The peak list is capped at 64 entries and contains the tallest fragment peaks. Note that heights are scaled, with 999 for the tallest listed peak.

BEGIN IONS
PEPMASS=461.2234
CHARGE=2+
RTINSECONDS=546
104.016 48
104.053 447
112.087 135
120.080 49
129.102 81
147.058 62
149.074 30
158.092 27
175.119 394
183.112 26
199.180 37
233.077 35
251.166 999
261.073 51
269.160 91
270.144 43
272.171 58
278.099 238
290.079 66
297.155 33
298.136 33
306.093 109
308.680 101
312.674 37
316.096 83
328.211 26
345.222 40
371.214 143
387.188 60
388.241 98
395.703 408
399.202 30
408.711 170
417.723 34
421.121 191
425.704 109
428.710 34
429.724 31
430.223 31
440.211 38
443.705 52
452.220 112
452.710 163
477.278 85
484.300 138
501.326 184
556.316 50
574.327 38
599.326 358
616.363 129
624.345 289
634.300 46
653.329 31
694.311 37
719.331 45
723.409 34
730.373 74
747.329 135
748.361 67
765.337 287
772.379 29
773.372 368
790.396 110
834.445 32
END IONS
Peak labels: y1 +R = 175.119, y3 +GR = 388.241, y4 +I = 501.326, y4++ = 251.166, y5++ +D = 308.680, y6 +C[Propionamide] = 790.396, y6++ = 395.703, b2 +MC[Propionamide] = 306.093, b3 +D = 421.121, b6 +IGR = 747.329, y1-NH3 = 158.092, y3-NH3 = 371.214, y4-NH3 = 484.300, y5-NH3 = 599.326, y6-H2O = 772.379, y6-NH3 = 773.372, y6-NH3++ = 387.188, a2 = 278.099, a6 = 719.331, p-H2O++ = 452.220, p-NH3++ = 452.710, int C[Propionamide]D = 290.079, immonium M = 104.053, immonium R-NH3 = 112.087
Peptide candidates:
- MC[Propionamide]DIGRR (high)
Mods: propionamide on C2
Elemental formula: C35H64N14O11S2
Theoretical neutral mass: 920.4320 Da
Share of listed intensity explained: 66%
Cleavages seen: 5 of 6
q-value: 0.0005
Protein match: Class II aldolase/adducin family protein (Amuc_1829, B2UN36)
Residues: 45-51
Order taken from the database: G5-R6

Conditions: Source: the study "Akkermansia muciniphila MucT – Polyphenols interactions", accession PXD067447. Species sampled: Akkermansia muciniphila ATCC BAA-835. Recorded for this sample: strain: MucT (ATCC BAA-835); material: cells; medium: basal medium; treatment: vehicle control; time: 21 h. The proteins underwent trypsin digestion. Setup: Orbitrap Exploris 480, HCD.